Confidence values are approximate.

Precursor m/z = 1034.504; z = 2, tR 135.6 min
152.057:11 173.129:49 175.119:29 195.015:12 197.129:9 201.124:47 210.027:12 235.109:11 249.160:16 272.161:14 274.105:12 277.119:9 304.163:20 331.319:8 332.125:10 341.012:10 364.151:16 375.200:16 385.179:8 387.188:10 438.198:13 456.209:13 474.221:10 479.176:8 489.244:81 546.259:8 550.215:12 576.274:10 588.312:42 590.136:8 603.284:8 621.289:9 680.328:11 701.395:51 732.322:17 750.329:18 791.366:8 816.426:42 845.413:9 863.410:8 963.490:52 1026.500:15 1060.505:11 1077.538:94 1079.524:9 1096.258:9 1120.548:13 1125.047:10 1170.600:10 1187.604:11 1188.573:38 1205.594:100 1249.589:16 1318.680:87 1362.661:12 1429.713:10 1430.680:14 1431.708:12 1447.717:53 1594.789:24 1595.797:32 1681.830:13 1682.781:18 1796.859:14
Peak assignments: 175.119 (y1 +R); 304.163 (y2 +E); 375.200 (y3 +A); 489.244 (y4 +N); 588.312 (y5 +V); 701.395 (y6 +L); 816.426 (y7 +D); 963.490 (y8 +F); 1077.538 (y9 +N); 1205.594 (y10 +Q); 1318.680 (y11 +L); 1447.717 (y12 +E); 1594.789 (y13 +F); 1681.830 (y14 +S); 1796.859 (y15 +D); 201.124 (b2 +SL); 272.161 (b3 +A); 387.188 (b4 +D); 474.221 (b5 +S); 621.289 (b6 +F); 750.329 (b7 +E); 863.410 (b8 +L); 1060.505 (y9-NH3); 1188.573 (y10-NH3); 1429.713 (y12-H2O); 456.209 (b5-H2O); 603.284 (b6-H2O); 732.322 (b7-H2O); 845.413 (b8-H2O); 173.129 (a2); 235.109 (internal SF); 274.105 (internal ADS); 277.119 (internal FE); 364.151 (internal SFE); 479.176 (internal DSFE); 1595.797 (y13 isotope)
Proposed peptide: SLADSFELQNFDLVNAER, toss-up or SLADSFELQNFDIVNAER, toss-up
Leucine and isoleucine cannot be told apart here.
Precursor neutral mass: 2066.993 Da

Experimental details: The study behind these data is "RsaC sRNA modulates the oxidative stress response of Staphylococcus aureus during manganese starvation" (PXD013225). Species of origin: Staphylococcus aureus. Recorded for this sample: material: cytoplasmic proteins; method: label-free nanoLC-MS/MS. Peptides were generated by digestion with trypsin.